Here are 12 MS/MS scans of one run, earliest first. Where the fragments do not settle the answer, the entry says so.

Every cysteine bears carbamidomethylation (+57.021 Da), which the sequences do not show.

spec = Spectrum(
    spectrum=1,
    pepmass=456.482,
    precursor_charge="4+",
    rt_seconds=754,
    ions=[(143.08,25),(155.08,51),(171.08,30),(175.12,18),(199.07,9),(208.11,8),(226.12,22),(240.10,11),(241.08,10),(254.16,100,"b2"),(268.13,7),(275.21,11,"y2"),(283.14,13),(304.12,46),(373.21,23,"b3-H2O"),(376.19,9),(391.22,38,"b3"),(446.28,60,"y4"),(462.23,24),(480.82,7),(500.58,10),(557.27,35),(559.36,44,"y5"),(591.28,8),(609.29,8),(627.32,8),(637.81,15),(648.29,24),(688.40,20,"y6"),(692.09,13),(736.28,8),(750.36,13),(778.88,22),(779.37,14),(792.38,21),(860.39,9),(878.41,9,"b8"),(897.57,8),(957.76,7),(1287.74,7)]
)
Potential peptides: {"RPHPESSSEQEIGNKK": "good"}
Molecular formula: C75H123N25O28 | Order not fixed by the main ion series: R1-P2, P4-S8, E9-Q10, G13-N14

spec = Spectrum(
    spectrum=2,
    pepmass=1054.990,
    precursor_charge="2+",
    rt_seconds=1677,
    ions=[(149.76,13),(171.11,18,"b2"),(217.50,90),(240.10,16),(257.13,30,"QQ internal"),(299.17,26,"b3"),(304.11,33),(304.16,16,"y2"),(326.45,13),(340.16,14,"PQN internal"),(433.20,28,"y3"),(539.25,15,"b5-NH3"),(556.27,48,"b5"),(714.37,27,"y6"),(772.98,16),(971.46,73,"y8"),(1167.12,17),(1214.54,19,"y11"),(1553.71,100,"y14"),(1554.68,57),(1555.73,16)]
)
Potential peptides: {"AVQQEPQNGGEPCPALEER": "good"}
Molecular formula: C86H137N27O33S | Order not fixed by the main ion series: A1-V2, Q4-E5, P6-N8, G9-E11, P12-C13, P14-L16, E18-R19

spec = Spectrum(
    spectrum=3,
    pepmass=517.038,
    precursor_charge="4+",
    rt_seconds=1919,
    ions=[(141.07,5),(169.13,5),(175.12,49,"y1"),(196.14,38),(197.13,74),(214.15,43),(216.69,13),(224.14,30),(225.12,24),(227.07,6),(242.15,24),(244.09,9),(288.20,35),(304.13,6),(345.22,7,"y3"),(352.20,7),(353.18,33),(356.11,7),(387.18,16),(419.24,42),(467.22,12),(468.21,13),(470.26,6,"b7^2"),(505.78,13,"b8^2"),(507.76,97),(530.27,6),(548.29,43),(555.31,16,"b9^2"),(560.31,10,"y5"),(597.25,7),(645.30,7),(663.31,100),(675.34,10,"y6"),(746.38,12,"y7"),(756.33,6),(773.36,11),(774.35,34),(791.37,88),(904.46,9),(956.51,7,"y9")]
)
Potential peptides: {"RRQEQIQAVPLADSQAVR": "good"}
Molecular formula: C86H149N31O28 | Order not fixed by the main ion series: R1-Q7, P10-L11, S14-Q15, A16-V17
Probable co-eluting peptide: QLQDEMLR (2+), giving b2 242.15, y2 288.20, y3 419.24, y4 548.29, y5 663.31, y6 791.37, y7 904.46

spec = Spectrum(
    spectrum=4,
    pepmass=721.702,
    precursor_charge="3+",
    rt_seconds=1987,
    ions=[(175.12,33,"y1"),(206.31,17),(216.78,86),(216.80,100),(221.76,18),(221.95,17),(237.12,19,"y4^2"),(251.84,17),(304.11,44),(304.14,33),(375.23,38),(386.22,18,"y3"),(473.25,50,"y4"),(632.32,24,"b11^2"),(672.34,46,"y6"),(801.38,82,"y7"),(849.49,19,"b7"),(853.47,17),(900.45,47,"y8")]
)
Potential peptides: {"HRIELTVDGNQVEAQSPNR": "good"}
Molecular formula: C89H147N31O32 | Order not fixed by the main ion series: H1-V7, D8-Q11, A14-Q15, P17-N18

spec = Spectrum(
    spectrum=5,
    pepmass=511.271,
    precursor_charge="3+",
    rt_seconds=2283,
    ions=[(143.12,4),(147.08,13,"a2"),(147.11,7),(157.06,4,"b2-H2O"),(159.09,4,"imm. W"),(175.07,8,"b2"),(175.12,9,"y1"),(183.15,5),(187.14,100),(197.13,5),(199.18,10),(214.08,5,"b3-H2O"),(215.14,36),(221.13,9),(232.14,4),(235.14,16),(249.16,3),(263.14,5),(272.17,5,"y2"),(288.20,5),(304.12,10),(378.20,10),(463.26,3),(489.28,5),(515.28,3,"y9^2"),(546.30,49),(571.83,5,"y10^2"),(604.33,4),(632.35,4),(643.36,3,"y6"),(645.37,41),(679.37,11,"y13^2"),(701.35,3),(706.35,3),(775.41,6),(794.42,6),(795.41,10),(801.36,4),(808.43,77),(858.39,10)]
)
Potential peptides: {"SSGSALTVWGTGRPR": "good"}
Molecular formula: C65H106N22O21 | Order not fixed by the main ion series: G3-A5, T7-W9, G10-R13

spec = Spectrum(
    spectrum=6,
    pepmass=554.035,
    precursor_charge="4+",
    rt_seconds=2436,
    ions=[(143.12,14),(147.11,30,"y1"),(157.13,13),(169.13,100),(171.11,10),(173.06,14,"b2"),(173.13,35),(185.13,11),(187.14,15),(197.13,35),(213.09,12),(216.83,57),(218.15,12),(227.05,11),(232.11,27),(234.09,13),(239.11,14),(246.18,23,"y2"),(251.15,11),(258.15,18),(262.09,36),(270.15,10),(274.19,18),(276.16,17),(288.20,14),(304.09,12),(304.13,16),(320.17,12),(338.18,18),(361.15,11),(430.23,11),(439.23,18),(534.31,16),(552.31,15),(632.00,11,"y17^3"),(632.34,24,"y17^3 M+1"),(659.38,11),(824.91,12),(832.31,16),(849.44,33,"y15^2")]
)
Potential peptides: {"DGFPVSSEAERHELGKVEVK": "good"}
Molecular formula: C96H153N27O33 | Order not fixed by the main ion series: D1-G2, P4-V5, S6-E18

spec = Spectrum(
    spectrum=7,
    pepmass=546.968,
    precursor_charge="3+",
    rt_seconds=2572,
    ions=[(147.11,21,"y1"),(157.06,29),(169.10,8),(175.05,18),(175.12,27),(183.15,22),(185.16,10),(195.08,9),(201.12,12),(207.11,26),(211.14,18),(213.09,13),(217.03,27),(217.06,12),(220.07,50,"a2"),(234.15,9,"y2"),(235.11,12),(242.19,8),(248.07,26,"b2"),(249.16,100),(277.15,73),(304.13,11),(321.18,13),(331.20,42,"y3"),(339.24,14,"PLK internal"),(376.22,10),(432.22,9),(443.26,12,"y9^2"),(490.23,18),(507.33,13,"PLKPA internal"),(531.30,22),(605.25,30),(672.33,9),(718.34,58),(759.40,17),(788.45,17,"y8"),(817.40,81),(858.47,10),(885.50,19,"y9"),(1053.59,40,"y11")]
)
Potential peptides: {"CSPLKPAPGSLSLPSK": "firm"}
Molecular formula: C72H123N19O22S | Order not fixed by the main ion series: C1-S2, P3-K5, P6-A7, G9-L13

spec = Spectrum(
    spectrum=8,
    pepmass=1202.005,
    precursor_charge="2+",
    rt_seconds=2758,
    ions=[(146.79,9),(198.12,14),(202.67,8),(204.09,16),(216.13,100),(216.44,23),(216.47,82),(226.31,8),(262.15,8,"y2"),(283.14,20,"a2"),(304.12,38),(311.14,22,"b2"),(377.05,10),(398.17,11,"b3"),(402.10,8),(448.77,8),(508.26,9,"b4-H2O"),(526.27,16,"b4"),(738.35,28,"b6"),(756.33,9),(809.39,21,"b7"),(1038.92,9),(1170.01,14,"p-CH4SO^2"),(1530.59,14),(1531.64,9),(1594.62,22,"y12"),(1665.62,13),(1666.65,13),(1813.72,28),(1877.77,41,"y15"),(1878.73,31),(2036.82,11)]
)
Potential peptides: {"YFSKPDAPIYQCM[Oxidation]GCCFSR": "good"}
Molecular formula: C104H151N27O31S4 | Order not fixed by the main ion series: Y1-F2, P5-D6, P8-F17, S18-R19

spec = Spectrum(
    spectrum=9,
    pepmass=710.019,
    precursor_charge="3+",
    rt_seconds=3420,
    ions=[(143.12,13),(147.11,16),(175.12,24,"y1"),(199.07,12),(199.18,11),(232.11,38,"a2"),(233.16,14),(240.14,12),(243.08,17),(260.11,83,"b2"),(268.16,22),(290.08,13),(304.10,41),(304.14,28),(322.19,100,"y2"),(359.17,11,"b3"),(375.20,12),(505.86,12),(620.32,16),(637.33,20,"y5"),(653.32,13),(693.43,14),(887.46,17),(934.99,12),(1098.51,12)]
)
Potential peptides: {"VCVAAAQFQEHHILSDFR": "good"}
Molecular formula: C94H142N28O27S | Order not fixed by the main ion series: V1-C2, A4-I13, L14-D16

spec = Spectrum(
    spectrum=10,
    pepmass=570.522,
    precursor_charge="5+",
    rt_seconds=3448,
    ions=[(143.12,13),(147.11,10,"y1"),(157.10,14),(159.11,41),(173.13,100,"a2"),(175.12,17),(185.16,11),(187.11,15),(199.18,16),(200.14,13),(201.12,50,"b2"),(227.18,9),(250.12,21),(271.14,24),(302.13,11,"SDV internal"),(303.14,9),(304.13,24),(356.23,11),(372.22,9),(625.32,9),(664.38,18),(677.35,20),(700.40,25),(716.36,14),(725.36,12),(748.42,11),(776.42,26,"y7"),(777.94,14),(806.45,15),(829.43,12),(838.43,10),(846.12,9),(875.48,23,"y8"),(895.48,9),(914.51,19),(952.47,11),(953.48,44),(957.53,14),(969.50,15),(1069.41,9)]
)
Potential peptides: {"ISISDVDNKKPVVTIHNLVVSEGEKK": "tentative"}

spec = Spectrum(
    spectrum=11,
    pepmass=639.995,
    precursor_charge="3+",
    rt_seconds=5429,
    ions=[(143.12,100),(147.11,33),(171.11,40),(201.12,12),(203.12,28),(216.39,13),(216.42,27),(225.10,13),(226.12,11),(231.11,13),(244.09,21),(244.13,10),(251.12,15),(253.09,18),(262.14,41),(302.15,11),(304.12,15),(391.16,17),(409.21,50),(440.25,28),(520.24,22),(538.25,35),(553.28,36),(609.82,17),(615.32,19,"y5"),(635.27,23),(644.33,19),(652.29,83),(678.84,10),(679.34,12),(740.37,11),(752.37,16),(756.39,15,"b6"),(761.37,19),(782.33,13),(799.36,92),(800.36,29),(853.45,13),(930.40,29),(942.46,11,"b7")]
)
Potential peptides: {"ERLLDEWFTLDEVPR": "tentative"}

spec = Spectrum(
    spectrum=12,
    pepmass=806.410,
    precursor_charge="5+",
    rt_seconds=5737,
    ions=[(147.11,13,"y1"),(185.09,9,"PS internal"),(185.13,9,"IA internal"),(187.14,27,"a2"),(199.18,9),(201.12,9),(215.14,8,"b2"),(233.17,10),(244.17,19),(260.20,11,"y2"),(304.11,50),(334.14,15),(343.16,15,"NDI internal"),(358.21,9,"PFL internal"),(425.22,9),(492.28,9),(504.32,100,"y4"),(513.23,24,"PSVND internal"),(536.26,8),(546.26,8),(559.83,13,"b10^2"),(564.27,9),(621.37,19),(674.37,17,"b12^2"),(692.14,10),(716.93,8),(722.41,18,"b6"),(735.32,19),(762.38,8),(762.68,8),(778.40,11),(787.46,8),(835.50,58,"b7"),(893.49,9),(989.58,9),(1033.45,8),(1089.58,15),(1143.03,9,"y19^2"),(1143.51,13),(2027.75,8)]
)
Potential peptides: {"TIKHELLPSVNDIIAVGPEHFYATNDHYFSDPFLK": "good"}
Molecular formula: C188H275N45O54 | Order not fixed by the main ion series: T1-I2, K3-L6, P8-V10, N11-D12, I13-V16, G17-D31, P32-F33

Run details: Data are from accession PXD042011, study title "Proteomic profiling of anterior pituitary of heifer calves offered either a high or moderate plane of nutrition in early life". The origin of the sample is Bos taurus. The study asks how an enhanced plane of nutrition in early life affects the anterior pituitary proteome of heifer calves. Calves were fed a high or moderate plane of nutrition from 3 to 21 weeks of age. Anterior pituitary tissue was then harvested for label-free proteomics. Experimental condition: material: anterior pituitary; time: 21 weeks of age. Enzyme used for proteolysis: trypsin. Instrument used: Q Exactive HF. Fragmentation used: HCD.